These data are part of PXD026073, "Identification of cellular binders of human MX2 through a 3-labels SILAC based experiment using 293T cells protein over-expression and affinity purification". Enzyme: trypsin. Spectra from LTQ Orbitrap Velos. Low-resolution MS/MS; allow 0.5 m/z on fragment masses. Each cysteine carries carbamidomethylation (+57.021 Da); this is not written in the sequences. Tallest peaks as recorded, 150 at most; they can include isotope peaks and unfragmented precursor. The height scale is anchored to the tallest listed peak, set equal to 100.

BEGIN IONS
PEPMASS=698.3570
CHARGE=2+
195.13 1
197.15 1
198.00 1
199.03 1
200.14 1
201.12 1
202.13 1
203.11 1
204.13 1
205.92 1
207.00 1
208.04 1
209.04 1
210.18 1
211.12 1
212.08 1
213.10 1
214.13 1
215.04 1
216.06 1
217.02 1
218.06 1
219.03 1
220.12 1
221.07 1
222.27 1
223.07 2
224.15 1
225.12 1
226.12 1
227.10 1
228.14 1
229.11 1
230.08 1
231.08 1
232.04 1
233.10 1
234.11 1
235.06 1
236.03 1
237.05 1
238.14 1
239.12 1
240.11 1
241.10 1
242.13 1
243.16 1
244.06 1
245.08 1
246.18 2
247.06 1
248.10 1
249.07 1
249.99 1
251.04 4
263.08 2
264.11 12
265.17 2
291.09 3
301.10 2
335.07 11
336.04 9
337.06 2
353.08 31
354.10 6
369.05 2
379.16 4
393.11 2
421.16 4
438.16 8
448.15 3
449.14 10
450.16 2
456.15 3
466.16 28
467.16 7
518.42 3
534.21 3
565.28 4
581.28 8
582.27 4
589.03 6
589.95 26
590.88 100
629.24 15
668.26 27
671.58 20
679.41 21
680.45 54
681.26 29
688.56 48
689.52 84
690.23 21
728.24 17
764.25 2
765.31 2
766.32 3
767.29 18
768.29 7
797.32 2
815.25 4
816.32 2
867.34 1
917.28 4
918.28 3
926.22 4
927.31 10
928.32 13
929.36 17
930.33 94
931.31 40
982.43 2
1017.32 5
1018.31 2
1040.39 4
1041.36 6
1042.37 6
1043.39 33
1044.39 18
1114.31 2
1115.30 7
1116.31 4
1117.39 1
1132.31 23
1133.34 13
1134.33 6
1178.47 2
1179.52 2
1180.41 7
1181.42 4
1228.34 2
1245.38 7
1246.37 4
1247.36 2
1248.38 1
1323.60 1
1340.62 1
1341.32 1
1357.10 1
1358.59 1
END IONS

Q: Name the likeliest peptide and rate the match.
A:
#1 TNHIYVSSDDIK[Label:2H(4)] (prob. 99%)

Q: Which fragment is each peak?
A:
y2 +IK[Label:2H(4)] 264.11
y3 +D 379.16
y5 +SD 581.28
y6 +S 668.26
y7 +V 767.29
y8 +Y 930.33
y9 +I 1043.39
y10 +H 1180.41
y10++ 590.88
b3 +TNH 353.08
b4 +I 466.16
b5 +Y 629.24
b6 +V 728.24
b7 +S 815.25
b9 +SD 1017.32
b10 +D 1132.31
b11 +I 1245.38
b3-H2O 335.07
b4-H2O 448.15
b4-NH3 449.14
b10-NH3 1115.30
a4 438.16
parent-H2O++ 689.52
parent-NH3++ 690.23
b3 isotope 354.10
b4-NH3 isotope 450.16
b4 isotope 467.16
y7 isotope 768.29
b7 isotope 816.32
y8 isotope 931.31
b9 isotope 1018.31
y9 isotope 1044.39
b10-NH3 isotope 1116.31
b10 isotope 1133.34
y10 isotope 1181.42
b11 isotope 1246.37

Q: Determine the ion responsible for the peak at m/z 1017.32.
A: The peak at m/z 1017.32 belongs to b9, i.e. the first 9 residues (TNHIYVSSD), charge 1+.

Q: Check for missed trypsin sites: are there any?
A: There are none.

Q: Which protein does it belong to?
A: Pre-mRNA-processing-splicing factor 8 (PRPF8, Q6P2Q9), residues 2087 to 2098.

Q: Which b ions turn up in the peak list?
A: b3, b4, b5, b6, b7, b9, b10 and b11.